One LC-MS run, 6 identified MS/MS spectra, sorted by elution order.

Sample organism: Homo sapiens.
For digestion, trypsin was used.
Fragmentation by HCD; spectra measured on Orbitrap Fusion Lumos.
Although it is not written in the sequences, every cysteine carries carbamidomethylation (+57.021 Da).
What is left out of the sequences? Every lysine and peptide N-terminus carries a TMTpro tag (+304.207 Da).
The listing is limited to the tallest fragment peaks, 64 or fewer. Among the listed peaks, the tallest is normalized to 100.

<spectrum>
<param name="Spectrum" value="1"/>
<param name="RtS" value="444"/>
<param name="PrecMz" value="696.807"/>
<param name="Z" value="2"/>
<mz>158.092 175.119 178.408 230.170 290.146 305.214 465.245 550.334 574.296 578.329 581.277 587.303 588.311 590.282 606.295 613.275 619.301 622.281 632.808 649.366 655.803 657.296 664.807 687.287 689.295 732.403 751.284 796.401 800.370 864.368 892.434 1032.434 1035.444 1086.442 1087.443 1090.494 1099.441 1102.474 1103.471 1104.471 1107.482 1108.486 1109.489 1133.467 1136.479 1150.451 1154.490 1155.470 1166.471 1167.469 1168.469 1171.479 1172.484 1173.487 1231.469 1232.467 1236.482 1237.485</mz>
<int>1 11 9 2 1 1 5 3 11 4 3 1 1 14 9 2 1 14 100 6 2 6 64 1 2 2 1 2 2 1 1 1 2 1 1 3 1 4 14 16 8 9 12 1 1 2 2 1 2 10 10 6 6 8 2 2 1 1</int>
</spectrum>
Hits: {"CIAM[+15.9949]CM[+15.9949]DR": 0.90}
Modifications: oxidation on M4 and oxidation on M6
Cleavages seen: 6 of 7
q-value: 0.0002
Stretches of unproven order: C5-M6
Ion assignments:
  158.09 y1-NH3
  175.12 y1
  290.15 y2
  305.21 intact tag
  465.25 b1
  550.33 a2
  578.33 b2
  649.37 b3
  664.81 parent-CH4SO(2+)
  732.40 b4-CH4SO
  751.28 y6-CH4SO
  796.40 b4
  864.37 y7-CH4SO
  892.43 b5-CH4SO
  1103.47 b6
  1104.47 b6 isotope
  1154.49 b7-CH4SO

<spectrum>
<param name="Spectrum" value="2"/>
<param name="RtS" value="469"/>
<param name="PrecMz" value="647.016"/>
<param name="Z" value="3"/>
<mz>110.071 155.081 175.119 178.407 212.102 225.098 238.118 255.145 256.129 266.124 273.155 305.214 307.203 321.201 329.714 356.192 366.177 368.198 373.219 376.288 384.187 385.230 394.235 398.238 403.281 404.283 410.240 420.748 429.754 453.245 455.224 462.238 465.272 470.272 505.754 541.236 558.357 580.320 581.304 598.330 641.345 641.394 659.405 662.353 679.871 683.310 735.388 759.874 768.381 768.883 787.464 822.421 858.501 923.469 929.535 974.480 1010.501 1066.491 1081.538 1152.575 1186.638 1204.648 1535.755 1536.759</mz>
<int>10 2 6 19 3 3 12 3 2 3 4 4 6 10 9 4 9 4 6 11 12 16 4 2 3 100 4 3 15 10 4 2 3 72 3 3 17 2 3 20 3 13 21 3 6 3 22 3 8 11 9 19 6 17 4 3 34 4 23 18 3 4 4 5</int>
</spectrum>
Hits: {"VPGTQAASTSHQPPTR": 0.99}
Modifications: only the fixed ones
Cleavages seen: 13 of 15
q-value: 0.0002
Stretches of unproven order: P2-G3, P14-T15
Ion assignments:
  110.07 imm H
  155.08 PG internal
  175.12 y1
  225.10 SH internal
  238.12 PGT-H2O internal
  256.13 PGT internal
  266.12 HQ internal
  305.21 intact tag
  356.19 y3-NH3
  368.20 y6(2+)
  373.22 y3
  376.29 a1
  384.19 PGTQ internal
  404.28 b1
  453.25 y4-NH3
  455.22 PGTQA internal
  462.24 y8(2+)
  470.27 y4
  505.75 y9(2+)
  558.36 b3
  580.32 y5-H2O
  581.30 y5-NH3
  598.33 y5
  641.35 parent-NH3(3+)
  641.39 b4-H2O
  659.41 b4
  662.35 b11-H2O(2+)
  735.39 y6
  759.87 y15-NH3(2+)
  768.38 y15(2+)
  768.88 y15(2+) isotope
  787.46 b5
  822.42 y7
  858.50 b6
  923.47 y8
  929.54 b7
  1010.50 y9
  1081.54 y10
  1152.58 y11
  1186.64 b10-H2O
  1204.65 b10
  1535.76 y15
  1536.76 y15 isotope

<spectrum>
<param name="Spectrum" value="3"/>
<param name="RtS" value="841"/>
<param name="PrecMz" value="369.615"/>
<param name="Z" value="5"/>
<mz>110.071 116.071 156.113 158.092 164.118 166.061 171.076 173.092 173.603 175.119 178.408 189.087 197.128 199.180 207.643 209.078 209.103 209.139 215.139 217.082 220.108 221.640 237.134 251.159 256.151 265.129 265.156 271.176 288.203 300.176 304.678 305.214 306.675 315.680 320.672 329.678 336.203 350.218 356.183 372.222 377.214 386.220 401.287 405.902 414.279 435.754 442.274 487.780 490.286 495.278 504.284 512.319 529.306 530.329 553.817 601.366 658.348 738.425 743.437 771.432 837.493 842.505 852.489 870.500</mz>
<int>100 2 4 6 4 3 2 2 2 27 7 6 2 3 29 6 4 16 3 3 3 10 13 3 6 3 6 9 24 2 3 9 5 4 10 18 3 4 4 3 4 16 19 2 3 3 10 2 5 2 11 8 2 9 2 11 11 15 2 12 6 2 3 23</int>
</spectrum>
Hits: {"HSELVHVHAELLR": 0.99}
Modifications: only the fixed ones
Cleavages seen: 12 of 12
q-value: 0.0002
Stretches of unproven order: none
Ion assignments:
  110.07 imm H
  158.09 y1-NH3
  175.12 y1
  189.09 SE-CO internal
  209.10 HA internal
  209.14 VH-CO internal
  217.08 SE internal
  221.64 b1(2+)
  237.13 VH internal
  256.15 b2-H2O(2+)
  265.16 b2(2+)
  271.18 y2-NH3
  288.20 y2
  305.21 intact tag
  320.67 b3-H2O(2+)
  329.68 b3(2+)
  336.20 VHV internal
  350.22 LVH internal
  377.21 b4-H2O(2+)
  386.22 b4(2+)
  401.29 y3
  414.28 a1
  435.75 b5(2+)
  442.27 b1
  487.78 y8(2+)
  495.28 b6-H2O(2+)
  504.28 b6(2+)
  512.32 y4-H2O
  529.31 b2
  530.33 y4
  553.82 b7(2+)
  601.37 y5
  658.35 b3
  738.43 y6
  743.44 a4
  771.43 b4
  837.49 y7
  842.51 a5
  852.49 b5-H2O
  870.50 b5

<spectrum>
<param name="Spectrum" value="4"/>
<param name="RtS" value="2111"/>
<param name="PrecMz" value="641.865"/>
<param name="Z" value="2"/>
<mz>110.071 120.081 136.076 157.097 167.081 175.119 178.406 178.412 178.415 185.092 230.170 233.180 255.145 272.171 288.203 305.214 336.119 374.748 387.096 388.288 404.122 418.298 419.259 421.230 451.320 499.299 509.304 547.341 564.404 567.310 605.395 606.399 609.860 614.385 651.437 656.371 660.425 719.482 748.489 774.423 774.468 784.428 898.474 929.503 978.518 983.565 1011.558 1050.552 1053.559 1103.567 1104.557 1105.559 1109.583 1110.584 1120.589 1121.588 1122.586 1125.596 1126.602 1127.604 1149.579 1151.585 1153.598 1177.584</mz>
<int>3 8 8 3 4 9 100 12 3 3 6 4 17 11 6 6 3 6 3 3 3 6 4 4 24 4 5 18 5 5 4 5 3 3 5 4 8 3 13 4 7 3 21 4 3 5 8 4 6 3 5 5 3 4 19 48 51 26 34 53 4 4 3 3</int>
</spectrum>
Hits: {"GFFQGGIPR": 0.90}
Modifications: only the fixed ones
Cleavages seen: 6 of 8
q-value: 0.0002
Stretches of unproven order: G1-F2
Ion assignments:
  120.08 imm F
  175.12 y1
  255.15 y2-NH3
  272.17 y2
  305.21 intact tag
  499.30 y5
  509.30 b2
  656.37 b3
  774.42 y7
  784.43 b4
  898.47 b6
  983.57 a7
  1011.56 b7

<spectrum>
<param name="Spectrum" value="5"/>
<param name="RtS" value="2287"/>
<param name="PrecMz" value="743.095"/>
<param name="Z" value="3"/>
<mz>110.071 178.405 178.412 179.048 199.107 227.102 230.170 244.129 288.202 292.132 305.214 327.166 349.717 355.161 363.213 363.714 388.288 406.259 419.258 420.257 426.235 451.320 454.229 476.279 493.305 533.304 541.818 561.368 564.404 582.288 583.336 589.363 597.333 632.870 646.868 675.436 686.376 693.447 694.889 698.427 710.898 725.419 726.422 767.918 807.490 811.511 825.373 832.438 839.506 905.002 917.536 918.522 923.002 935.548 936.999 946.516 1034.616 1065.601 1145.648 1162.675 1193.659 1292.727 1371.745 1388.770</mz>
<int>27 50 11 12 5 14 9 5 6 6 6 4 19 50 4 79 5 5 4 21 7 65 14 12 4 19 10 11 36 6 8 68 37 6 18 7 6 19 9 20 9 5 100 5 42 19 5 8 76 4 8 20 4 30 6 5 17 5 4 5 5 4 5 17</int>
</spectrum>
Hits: {"NGLHLPEQVQNEIK": 0.99}
Modifications: only the fixed ones
Cleavages seen: 12 of 13
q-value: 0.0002
Stretches of unproven order: P6-E7
Ion assignments:
  110.07 imm H
  199.11 PE-CO internal
  227.10 PE internal
  305.21 intact tag
  355.16 PEQ internal
  363.71 b4(2+)
  419.26 b1
  420.26 b5(2+)
  451.32 y1
  454.23 PEQV internal
  476.28 b2
  533.30 b7(2+)
  561.37 a3
  564.40 y2
  582.29 PEQVQ internal
  589.36 b3
  597.33 b8(2+)
  646.87 b9(2+)
  675.44 y3-H2O
  686.38 y9-NH3(2+)
  693.45 y3
  694.89 y9(2+)
  698.43 a4
  710.90 b10(2+)
  726.42 b4
  767.92 b11(2+)
  807.49 y4
  811.51 a5
  832.44 b12(2+)
  839.51 b5
  917.54 y5-H2O
  918.52 y5-NH3
  935.55 y5
  1034.62 y6
  1065.60 b7
  1145.65 y7-NH3
  1162.68 y7
  1193.66 b8
  1292.73 b9
  1371.75 y9-NH3
  1388.77 y9

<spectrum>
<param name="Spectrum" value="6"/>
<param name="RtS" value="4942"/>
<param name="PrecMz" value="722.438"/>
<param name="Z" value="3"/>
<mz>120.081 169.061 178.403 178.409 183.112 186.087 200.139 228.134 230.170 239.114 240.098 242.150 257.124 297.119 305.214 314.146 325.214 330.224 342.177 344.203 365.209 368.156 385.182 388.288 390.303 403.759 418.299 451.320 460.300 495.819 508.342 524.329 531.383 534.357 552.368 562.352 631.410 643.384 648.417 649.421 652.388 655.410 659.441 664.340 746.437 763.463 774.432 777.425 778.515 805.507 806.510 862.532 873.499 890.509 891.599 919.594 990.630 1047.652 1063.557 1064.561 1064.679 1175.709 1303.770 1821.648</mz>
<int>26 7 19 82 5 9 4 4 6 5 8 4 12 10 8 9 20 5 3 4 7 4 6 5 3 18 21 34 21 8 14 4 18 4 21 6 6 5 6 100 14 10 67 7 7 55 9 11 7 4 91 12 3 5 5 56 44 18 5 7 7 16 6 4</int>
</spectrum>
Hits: {"LLQFLAGQQVNPTK": 0.99}
Modifications: only the fixed ones
Cleavages seen: 13 of 13
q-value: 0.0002
Stretches of unproven order: none
Ion assignments:
  120.08 imm F
  186.09 GQ internal
  200.14 QV-CO internal
  228.13 QV internal
  242.15 LQ internal
  257.12 QQ internal
  305.21 intact tag
  314.15 GQQ internal
  325.21 y3(2+)
  342.18 QVN internal
  385.18 AGQQ internal
  390.30 a1
  418.30 b1
  451.32 y1
  531.38 b2
  534.36 y2-H2O
  552.37 y2
  631.41 y3-H2O
  649.42 y3
  659.44 b3
  746.44 y4-NH3
  763.46 y4
  778.52 a4
  806.51 b4
  862.53 y5
  891.60 a5
  919.59 b5
  990.63 b6
  1047.65 b7
  1175.71 b8
  1303.77 b9